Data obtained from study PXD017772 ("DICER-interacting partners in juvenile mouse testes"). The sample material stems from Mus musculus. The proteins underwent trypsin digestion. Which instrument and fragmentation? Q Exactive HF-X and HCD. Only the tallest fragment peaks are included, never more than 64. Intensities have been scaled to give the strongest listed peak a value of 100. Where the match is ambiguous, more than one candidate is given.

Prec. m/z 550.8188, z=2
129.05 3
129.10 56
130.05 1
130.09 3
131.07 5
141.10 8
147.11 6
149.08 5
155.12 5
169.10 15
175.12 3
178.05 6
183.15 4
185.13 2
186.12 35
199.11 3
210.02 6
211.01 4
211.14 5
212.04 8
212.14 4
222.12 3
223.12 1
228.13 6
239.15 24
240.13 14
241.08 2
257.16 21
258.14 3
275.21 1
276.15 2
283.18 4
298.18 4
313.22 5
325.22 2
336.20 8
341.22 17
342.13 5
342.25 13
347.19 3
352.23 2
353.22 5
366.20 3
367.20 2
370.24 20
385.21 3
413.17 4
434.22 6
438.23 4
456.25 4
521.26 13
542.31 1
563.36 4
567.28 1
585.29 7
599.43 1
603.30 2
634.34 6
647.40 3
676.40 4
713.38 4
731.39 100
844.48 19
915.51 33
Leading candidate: GKALPLSSAEK
Probability correct: 99%
Share of listed intensity explained: 77%; Backbone bonds with an ion: 9 of 10; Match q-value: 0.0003; Precursor neutral mass: 1099.623 Da; Order taken from the database: G1-K2
Peak labels: y1-H2O at 129.10; y1-NH3 at 130.09; y1 at 147.11; b2-NH3 at 169.10; LP-CO internal at 183.15; AL internal at 185.13; b2 at 186.12; LP internal at 211.14; b3-H2O at 239.15; b3-NH3 at 240.13; b3 at 257.16; y2-H2O at 258.14; y2 at 276.15; PLS internal at 298.18; KAL internal at 313.22; a4 at 342.25; y3 at 347.19; b4-H2O at 352.23; b4-NH3 at 353.22; y7^2+ at 366.20; b4 at 370.24; PLSS internal at 385.21; y4 at 434.22; PLSSA internal at 456.25; y5 at 521.26; precursor-NH3^2+ at 542.31; b6-NH3 at 563.36; PLSSAE internal at 585.29; y6 at 634.34; y7-H2O at 713.38; y7 at 731.39; y8 at 844.48; y9 at 915.51